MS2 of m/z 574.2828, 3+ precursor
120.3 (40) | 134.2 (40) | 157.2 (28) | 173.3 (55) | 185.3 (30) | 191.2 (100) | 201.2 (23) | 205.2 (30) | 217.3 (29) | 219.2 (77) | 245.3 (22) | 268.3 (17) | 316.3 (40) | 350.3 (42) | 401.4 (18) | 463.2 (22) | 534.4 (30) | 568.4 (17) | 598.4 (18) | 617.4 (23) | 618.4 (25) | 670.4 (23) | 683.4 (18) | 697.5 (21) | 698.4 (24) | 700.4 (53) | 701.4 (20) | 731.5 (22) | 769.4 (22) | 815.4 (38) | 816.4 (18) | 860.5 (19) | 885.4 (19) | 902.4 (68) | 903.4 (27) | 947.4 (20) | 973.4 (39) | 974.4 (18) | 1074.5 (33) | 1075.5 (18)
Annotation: 134.2 (y1 +D) | 205.2 (y2 +A) | 700.4 (y7) | 815.4 (y8 +D) | 902.4 (y9 +S) | 973.4 (y10 +A) | 1074.5 (y11 +T) | 219.2 (b2 +AF) | 350.3 (b3 +M) | 463.2 (b4 +L) | 534.4 (b5 +A) | 683.4 (y7-NH3) | 201.2 (b2-H2O) | 401.4 (b8-H2O(2+)) | 191.2 (a2) | 568.4 (precursor-H2O(3+)) | 120.3 (imm(F)) | 701.4 (y7 13C) | 816.4 (y8 13C) | 903.4 (y9 13C) | 974.4 (y10 13C) | 1075.5 (y11 13C)
Candidates, best first:
  AFMLALTASDARGPNAD (high)
Theoretical neutral mass: 1719.8250 Da | Matched intensity: 63% | Measured neutral mass: 1719.827 Da | Stretches of unproven order: A1-F2, A11-N15

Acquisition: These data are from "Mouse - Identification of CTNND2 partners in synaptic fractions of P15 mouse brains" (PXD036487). The sample originates from Mus musculus. Sample details: strain: Swiss; material: brain synaptic membrane fraction; time: postnatal day 15. Enzyme: trypsin. Acquired on Orbitrap Fusion with HCD. The fragment scans are low resolution (about ±0.5 m/z).